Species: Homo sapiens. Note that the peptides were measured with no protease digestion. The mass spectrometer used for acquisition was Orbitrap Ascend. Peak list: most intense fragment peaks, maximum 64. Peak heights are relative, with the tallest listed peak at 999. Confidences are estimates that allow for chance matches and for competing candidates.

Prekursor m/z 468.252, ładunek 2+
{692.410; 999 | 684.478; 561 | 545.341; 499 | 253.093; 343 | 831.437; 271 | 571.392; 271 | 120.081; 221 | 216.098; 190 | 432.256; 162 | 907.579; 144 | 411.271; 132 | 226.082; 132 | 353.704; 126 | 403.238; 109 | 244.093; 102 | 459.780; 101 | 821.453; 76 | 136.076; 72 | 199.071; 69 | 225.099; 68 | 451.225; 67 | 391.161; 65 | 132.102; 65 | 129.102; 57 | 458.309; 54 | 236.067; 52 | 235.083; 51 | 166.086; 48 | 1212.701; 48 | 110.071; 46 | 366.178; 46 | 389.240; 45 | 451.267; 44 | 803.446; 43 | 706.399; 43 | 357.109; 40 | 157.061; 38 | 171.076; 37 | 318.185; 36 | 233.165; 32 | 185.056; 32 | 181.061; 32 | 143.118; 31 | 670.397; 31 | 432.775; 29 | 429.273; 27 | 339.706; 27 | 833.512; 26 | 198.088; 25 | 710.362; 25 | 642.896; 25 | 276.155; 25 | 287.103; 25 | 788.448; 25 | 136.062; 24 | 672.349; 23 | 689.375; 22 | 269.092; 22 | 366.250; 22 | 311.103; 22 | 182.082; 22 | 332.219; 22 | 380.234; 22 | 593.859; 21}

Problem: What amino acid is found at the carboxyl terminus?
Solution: Leucine or isoleucine, symbol L/I.

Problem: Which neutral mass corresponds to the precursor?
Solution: The expression (m/z − 1.00728) × 2 evaluates to 934.489 Da.

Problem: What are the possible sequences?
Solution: NEFLRSGL (0.99)

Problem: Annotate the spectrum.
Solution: 692.410 = y6 | 545.341 = y5 | 120.081 = imm. F | 216.098 = a2 | 432.256 = y4 | 226.082 = b2-H2O | 244.093 = b2 | 821.453 = y7 | 391.161 = b3 | 132.102 = y1 | 803.446 = y7-H2O | 276.155 = y3
Probable second peptide in the scan: DHLLRAVL, 2+, precursor 468.79. Ions: 253.093 = b2 | 366.178 = b3 | 458.309 = y4 | 571.392 = y5 | 684.478 = y6 | 706.399 = b6